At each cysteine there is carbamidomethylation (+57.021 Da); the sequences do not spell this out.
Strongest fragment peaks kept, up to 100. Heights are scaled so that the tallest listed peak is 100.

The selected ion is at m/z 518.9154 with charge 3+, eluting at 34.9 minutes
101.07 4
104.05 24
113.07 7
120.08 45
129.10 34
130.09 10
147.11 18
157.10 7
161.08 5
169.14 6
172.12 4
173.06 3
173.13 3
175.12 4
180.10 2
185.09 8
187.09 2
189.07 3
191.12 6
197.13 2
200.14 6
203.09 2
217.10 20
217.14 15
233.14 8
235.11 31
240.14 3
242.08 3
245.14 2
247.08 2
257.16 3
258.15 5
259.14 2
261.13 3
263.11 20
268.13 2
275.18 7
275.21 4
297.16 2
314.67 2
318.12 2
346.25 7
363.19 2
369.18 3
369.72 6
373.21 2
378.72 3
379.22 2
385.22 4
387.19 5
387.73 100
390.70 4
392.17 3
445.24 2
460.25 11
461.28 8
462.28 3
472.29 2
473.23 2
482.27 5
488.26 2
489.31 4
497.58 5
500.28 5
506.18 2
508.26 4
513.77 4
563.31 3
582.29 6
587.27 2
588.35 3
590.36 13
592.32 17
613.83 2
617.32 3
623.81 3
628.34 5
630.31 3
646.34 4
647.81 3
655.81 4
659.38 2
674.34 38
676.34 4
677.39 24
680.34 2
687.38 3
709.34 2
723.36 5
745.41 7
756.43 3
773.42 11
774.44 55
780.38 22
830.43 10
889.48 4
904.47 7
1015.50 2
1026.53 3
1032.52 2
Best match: MLM[Oxidation]MQMGQKPSEK
Confidence in the match: 70%
Competing matches: M[Oxidation]LMMQMGQKPSEK (30%)
Same sequence; the site is what is uncertain.
Observed mass: 1553.724 Da
Interpreted peaks for the first candidate: {"y1": 147.11, "y3": 363.19, "y4": 460.25, "y5": 588.35, "y7": 773.42, "y8": 904.47, "y9": 1032.52, "y10++": 582.29, "y11++": 655.81, "b2": 245.14, "b3": 392.17, "y1-H2O": 129.10, "y1-NH3": 130.09, "y2-H2O": 258.15, "y9-NH3": 1015.50, "y9-NH3++": 508.26, "y11-CH4SO++": 623.81, "b5-CH4SO": 587.27, "a2": 217.14, "precursor-CH4SO+++": 497.58, "immonium Q": 101.07, "immonium M": 104.05}

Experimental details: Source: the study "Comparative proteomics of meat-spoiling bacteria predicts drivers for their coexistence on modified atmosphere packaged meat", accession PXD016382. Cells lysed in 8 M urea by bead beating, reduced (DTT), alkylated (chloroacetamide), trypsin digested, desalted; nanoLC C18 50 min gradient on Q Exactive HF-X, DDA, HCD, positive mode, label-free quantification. Digestion enzyme: trypsin. Instrument and fragmentation method: Q Exactive HF-X, HCD.